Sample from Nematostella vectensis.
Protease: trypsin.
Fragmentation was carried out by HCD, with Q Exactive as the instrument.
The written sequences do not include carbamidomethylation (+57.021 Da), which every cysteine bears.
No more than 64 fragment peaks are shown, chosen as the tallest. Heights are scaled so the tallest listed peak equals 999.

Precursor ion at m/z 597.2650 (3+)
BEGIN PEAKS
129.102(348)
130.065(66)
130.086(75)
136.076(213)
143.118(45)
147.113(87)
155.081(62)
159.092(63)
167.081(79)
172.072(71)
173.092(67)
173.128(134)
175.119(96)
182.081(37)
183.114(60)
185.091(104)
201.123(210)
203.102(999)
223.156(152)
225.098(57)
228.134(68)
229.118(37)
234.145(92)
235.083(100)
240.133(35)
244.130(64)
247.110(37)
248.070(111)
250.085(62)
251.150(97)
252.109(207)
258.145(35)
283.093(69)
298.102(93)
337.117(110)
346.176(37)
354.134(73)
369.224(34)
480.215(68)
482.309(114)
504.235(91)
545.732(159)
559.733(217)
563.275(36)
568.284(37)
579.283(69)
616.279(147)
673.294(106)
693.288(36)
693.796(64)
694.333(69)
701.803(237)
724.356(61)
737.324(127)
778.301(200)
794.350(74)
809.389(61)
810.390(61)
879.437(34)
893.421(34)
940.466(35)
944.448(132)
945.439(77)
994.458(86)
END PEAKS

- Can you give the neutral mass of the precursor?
  Taking the proton mass 1.00728 off the m/z and then multiplying by 3 gives 1788.773 Da.

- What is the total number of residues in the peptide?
  Its length is 17 residues.

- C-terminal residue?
  Serine [S].

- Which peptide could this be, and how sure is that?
  - NHCGTHAPGWLNGANPS | almost certain

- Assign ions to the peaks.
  {"203.10": "y2", "252.11": "b2", "235.08": "b4^2", "354.13": "b6^2", "778.30": "b7", "559.73": "b10^2", "616.28": "b11^2", "673.29": "b12^2", "701.80": "b13^2", "737.32": "b14^2", "794.35": "b15^2", "185.09": "y2-H2O", "994.46": "y10-H2O", "693.29": "b13-NH3^2", "155.08": "int. PG", "172.07": "int. NG", "228.13": "int. LN", "568.28": "int. PGWLN", "159.09": "imm(W)"}

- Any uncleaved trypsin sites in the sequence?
  There are none.

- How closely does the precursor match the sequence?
  Since the calculated m/z is 597.2656, the error works out to -1.0 ppm.